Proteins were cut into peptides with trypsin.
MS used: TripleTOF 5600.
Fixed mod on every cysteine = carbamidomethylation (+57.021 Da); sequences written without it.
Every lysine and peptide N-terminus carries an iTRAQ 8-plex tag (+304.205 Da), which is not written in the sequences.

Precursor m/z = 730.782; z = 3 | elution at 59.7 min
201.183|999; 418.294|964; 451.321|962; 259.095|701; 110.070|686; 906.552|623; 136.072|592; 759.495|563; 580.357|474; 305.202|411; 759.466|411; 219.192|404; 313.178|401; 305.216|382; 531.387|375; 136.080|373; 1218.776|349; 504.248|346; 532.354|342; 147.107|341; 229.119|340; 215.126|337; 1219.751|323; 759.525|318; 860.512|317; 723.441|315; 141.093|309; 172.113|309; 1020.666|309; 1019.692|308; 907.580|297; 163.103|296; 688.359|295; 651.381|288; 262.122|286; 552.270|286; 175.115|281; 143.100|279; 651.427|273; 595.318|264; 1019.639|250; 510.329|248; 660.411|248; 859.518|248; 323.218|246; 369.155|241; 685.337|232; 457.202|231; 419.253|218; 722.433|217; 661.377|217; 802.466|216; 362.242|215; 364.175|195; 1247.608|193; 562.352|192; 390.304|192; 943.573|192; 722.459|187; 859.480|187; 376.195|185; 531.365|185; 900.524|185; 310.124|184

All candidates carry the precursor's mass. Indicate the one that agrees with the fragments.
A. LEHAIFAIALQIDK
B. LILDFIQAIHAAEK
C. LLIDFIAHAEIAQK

B fits best. b and y ions matched to peaks: 2 for A, 9 for B and 6 for C.

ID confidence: 99%
Fragment ions: immonium H = 110.07, a1 = 390.30, b1 = 418.29, y1 = 451.32, b2 = 531.39, y2-H2O = 562.35, y2 = 580.36, y4 = 722.43, b4 = 759.50, y5 = 859.48, b5 = 906.55, b6 = 1019.64